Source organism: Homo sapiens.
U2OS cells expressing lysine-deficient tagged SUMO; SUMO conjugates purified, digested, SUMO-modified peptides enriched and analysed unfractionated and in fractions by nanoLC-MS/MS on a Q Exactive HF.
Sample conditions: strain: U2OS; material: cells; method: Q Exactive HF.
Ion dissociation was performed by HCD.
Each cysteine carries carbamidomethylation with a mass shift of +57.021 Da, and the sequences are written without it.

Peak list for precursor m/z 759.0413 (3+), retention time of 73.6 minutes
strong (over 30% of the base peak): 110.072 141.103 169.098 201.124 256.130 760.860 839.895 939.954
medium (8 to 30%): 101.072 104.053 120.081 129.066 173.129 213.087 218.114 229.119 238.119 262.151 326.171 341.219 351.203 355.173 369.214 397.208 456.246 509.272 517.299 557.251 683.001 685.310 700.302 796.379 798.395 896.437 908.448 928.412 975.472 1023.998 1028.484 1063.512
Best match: DLPASLSAPMSAAHQLQAMHAQ
Probability: 0.99
Runners-up: none
Mods: none | Formula: C96H155N29O31S2 | Calculated monoisotopic mass: 2274.0885 Da | Precursor error: +6.0 ppm | Bonds covered: 13 of 21 | Protein: Atrophin-1 (ATN1, P54259) | Protein positions: 1125-1146 | Taxon: Homo sapiens | Precursor neutral mass: 2274.102 Da | Stretches of unproven order: D1-L2, P9-A13, H14-Q15, A18-M19, A21-Q22
Interpreted peaks: 201.124 a2 | 760.860 y14++ | 169.098 int(PA) | 839.895 y16++ | 110.072 immonium H | 141.103 int(PA-CO) | 256.130 int(PAS) | 939.954 y18++ | 796.379 y15++ | 683.001 y20+++ | 355.173 y3 | 238.119 int(PAS-H2O) | 896.437 y17++ | 975.472 y19++ | 1063.512 y9 | 229.119 b2 | 1023.998 y20++ | 326.171 b3 | 798.395 y7 | 369.214 a4 | 129.066 y1-H2O | 685.310 y6 | 557.251 y5 | 104.053 immonium M | 101.072 immonium Q | 456.246 int(PASLS) | 218.114 y2 | 397.208 b4